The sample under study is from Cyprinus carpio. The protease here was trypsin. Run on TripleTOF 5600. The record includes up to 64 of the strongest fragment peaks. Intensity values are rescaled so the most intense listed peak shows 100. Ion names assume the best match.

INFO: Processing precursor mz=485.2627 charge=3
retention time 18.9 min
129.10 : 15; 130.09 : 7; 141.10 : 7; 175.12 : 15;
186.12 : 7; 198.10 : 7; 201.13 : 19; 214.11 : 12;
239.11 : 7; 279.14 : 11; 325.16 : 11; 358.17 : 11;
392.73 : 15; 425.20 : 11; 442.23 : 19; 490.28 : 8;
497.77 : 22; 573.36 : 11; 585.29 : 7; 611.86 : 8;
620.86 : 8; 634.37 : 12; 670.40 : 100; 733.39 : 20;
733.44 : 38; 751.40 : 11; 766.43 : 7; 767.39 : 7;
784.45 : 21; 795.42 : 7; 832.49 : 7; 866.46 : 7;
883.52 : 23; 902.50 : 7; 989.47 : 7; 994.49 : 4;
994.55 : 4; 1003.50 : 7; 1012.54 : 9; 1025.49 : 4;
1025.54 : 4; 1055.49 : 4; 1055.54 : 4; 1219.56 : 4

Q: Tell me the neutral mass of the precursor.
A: First m/z − 1.00728, then × 3: 1452.766 Da.

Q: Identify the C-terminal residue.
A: Arginine, i.e. R.

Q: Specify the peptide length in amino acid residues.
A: Length: 14 residues.

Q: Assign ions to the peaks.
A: 175.12 (y1 +R), 573.36 (y6), 670.40 (y7 +P), 784.45 (y8 +N), 392.73 (y8^2), 883.52 (y9 +V), 1012.54 (y10 +E), 214.11 (b2 +NV), 442.23 (b4 +EV), 994.55 (y10-18), 497.77 (y10-18^2), 325.16 (b3-18), 425.20 (b4-17), 186.12 (a2)

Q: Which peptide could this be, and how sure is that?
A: NVEVEVNPGGVKGR (prob. 99%)

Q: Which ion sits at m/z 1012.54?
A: m/z 1012.54: y10, the last 10 residues (EVNPGGVKGR), charge 1+.

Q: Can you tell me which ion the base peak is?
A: m/z: 670.40 | Ion: y7 | Description: the last 7 residues (PGGVKGR), charge 1+

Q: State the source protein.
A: Uncharacterized protein (A0A8C1WTH6), residues 394 to 407 (other genes whose proteins hold it: 3).

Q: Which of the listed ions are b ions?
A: b2 and b4.